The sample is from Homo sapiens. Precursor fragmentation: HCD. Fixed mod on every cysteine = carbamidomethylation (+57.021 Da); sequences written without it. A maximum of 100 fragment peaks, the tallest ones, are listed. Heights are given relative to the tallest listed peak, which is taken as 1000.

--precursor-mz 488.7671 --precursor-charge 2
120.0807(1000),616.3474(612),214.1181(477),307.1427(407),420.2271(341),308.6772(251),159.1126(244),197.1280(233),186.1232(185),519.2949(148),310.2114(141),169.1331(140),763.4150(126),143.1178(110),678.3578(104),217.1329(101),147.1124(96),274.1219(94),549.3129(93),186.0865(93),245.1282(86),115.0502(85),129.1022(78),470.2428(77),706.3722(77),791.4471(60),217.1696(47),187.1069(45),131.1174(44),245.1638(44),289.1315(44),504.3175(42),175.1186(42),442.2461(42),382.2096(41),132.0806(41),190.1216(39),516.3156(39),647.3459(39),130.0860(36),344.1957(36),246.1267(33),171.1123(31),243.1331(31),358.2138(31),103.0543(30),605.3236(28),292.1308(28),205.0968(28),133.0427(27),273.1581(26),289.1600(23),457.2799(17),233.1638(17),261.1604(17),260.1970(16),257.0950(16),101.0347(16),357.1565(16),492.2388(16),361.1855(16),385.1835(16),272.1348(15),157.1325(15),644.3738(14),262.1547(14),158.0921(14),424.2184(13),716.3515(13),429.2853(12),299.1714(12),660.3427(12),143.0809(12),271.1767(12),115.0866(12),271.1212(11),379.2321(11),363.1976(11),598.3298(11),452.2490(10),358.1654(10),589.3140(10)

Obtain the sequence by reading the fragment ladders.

For the precursor at m/z 488.7671 in charge state 2+, the neutral mass is 975.520 Da.

y series, C-terminal residue first, counted from water plus a proton (19.018):
y1 147.1124: +128.0946 = K
y2 307.1427: +160.0303 = C(+57.02)
y3 420.2271: +113.0844 = L/I
y4 519.2949: +99.0678 = V
y5 616.3474: +97.0525 = P
y6 763.4150: +147.0676 = F
From the last y ion to the whole peptide (MH+): 213.11 = a mass that would fit G + R, or N + V

b series, N-terminal residue first, counted from a proton (1.007):
b1 101.0347: +100.0274 = G with the terminal +43.01
b2 214.1181: +113.0834 = L/I
b3 361.1855: +147.0674 = F

The matched peptide is [Carbamyl]-GIFPVLCK, calculated mass 975.521 Da. Telling L from I takes more than these masses.

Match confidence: 0.99
Fragment ions: 147.11 y1 +K, 307.14 y2 +C, 420.23 y3 +L, 519.29 y4 +V, 616.35 y5 +P, 308.68 y5^2+, 763.42 y6 +F, 382.21 y6^2+, 101.03 b1 +[Carbamyl]-G, 214.12 b2 +I, 361.19 b3 +F, 129.10 y1-18, 130.09 y1-17, 289.13 y2-18, 186.12 a2, 169.13 internal PV-28, 197.13 internal PV, 217.13 internal FP-28, 233.16 internal IF-28, 245.13 internal FP, 246.13 internal LC-28, 261.16 internal IF, 274.12 internal LC, 310.21 internal PVL, 344.20 internal FPV, 358.21 internal IFP, 457.28 internal IFPV, 470.24 internal PVLC, 120.08 immonium F, 133.04 immonium C(cam)